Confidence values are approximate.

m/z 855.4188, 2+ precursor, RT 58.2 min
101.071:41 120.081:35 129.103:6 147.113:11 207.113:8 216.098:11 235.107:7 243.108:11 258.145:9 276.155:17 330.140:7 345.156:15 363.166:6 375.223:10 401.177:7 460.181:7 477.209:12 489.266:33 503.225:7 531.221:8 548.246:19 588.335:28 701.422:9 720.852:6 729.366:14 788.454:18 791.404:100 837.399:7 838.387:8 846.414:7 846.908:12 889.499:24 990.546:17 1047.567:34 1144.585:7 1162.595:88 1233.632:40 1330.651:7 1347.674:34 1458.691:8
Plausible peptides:
1. FSQNADGTTSIVNVEK | 99%
Mods: none
Elemental formula: C72H116N20O28
Calculated mass: 1708.8268 Da
Error: -2.2 ppm
Matched intensity: 82%
Backbone bonds with an ion: 14 of 15
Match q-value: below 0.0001
Ions assigned:
101.071 41 Q immonium
120.081 35 F immonium
129.103 6 y1-H2O
147.113 11 y1
207.113 8 a2
216.098 11 int SQ
235.107 7 b2
243.108 11 int QN
258.145 9 y2-H2O
276.155 17 y2
330.140 7 int SQN
345.156 15 b3-H2O
363.166 6 b3
375.223 10 y3
401.177 7 int SQNA
460.181 7 b4-NH3
477.209 12 b4
489.266 33 y4
503.225 7 ?
531.221 8 b5-NH3
548.246 19 b5
588.335 28 y5
701.422 9 y6
720.852 6 ?
729.366 14 y14-H2O(2+)
788.454 18 y7
791.404 100 ?
837.399 7 ?
838.387 8 ?
846.414 7 p-H2O(2+)
846.908 12 p-NH3(2+)
889.499 24 y8
990.546 17 y9
1047.567 34 y10
1144.585 7 y11-H2O
1162.595 88 y11
1233.632 40 y12
1330.651 7 y13-NH3
1347.674 34 y13
1458.691 8 ?

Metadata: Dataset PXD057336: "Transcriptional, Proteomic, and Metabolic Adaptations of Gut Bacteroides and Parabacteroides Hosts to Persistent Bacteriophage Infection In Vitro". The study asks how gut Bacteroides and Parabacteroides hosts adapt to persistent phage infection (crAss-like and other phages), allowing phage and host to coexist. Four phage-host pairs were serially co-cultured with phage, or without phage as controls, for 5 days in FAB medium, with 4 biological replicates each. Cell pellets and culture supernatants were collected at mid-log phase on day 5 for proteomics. Digest: trypsin. Precursors were fragmented using HCD; instrument: Orbitrap Exploris 480.